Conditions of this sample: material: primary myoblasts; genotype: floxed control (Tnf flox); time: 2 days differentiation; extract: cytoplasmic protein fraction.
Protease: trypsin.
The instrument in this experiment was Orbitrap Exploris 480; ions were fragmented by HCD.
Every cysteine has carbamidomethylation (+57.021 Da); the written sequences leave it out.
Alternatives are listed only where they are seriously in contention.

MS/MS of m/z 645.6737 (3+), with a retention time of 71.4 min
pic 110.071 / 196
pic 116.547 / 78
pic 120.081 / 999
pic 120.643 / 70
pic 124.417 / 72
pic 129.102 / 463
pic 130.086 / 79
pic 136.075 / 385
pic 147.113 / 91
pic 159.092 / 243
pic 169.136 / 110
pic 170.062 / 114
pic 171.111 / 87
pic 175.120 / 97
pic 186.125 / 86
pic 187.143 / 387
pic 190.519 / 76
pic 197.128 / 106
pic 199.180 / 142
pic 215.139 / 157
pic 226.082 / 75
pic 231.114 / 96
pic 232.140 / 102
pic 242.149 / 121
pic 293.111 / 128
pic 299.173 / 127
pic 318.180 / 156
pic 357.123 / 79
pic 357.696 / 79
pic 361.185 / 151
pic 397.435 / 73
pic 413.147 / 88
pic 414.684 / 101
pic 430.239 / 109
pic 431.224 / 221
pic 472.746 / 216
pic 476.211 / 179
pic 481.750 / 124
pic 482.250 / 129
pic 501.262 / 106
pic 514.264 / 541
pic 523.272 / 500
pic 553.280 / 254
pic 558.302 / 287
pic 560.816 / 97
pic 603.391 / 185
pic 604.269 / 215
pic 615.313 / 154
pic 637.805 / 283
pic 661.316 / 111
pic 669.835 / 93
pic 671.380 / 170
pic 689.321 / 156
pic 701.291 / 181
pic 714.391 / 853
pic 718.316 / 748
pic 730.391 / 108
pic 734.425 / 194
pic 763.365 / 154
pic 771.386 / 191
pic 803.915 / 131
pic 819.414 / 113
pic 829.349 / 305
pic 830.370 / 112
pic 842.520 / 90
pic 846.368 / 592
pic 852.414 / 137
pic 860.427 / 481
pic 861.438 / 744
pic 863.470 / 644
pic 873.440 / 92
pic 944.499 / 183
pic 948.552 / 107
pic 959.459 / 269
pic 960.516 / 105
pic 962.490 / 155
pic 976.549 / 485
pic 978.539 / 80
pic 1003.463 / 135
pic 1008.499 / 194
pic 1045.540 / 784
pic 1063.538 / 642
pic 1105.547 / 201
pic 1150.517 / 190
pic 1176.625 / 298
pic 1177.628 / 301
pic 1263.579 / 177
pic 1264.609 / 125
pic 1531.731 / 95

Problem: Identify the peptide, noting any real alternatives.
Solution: KVLYVMELLQNQDEGR
Conf.: secure, 99%

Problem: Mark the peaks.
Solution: 136.075 [imm Y], 175.120 [y_1], 232.140 [y_2], 361.185 [y_3], 414.684 [y_7-H2O 2+], 476.211 [y_4], 603.391 [b_5], 604.269 [y_5], 701.291 [y_6-NH3], 718.316 [y_6], 730.391 [b_12 2+], 734.425 [b_6], 829.349 [y_7-NH3], 846.368 [y_7], 863.470 [b_7], 959.459 [y_8], 976.549 [b_8]

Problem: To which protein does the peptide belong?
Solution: Enhancer of mRNA-decapping protein 4 (Edc4, Q3UJB9), residues 429 to 444.

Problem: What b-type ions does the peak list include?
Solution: b5, b6, b7, b8 and b12.

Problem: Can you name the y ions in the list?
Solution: y1, y2, y3, y4, y5, y6, y7 and y8.